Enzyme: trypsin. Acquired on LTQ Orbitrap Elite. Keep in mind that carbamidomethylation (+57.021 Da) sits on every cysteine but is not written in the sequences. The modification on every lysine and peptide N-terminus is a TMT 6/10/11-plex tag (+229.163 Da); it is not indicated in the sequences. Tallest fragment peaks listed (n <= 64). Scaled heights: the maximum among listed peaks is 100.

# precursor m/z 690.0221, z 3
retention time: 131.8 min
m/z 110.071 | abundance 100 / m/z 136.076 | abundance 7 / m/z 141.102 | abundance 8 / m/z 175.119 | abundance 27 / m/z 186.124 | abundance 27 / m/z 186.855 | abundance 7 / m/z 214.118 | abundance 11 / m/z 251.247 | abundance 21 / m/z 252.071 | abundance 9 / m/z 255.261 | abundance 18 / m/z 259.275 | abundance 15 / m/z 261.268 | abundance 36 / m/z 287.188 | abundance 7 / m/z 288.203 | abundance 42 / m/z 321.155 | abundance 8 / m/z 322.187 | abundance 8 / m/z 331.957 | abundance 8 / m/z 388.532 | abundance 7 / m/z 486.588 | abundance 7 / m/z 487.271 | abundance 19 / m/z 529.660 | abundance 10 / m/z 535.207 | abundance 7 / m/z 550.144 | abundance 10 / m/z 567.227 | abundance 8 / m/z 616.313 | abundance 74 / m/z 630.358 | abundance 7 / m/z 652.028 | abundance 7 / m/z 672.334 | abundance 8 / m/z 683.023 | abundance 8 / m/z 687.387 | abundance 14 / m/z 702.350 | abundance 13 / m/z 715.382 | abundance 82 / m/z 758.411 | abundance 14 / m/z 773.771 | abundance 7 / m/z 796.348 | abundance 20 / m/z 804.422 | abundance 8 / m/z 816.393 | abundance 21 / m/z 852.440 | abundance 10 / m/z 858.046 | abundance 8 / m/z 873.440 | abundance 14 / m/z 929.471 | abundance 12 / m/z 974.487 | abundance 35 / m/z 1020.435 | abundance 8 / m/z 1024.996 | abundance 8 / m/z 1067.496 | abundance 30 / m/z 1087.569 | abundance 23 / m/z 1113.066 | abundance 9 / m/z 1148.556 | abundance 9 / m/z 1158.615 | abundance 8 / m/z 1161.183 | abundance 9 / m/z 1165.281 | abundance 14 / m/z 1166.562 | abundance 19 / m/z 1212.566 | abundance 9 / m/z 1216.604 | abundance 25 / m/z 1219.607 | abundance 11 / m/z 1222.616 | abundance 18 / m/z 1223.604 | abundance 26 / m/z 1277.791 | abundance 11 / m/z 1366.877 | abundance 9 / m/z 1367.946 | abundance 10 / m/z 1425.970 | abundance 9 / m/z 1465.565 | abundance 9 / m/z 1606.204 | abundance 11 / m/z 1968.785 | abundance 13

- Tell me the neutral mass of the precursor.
  Applying (m/z − 1.00728) × 3 yields 2067.044 Da.

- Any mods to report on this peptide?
  No, none to report.

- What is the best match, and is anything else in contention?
  EQEVHELTDQLNDIR [confident]

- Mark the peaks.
  110.07 = H immonium, 175.12 = y1, 288.20 = y2, 487.27 = b2, 616.31 = b3, 630.36 = y5, 687.39 = a4, 715.38 = b4, 758.41 = y6, 852.44 = b5, 873.44 = y7, 974.49 = y8, 1087.57 = y9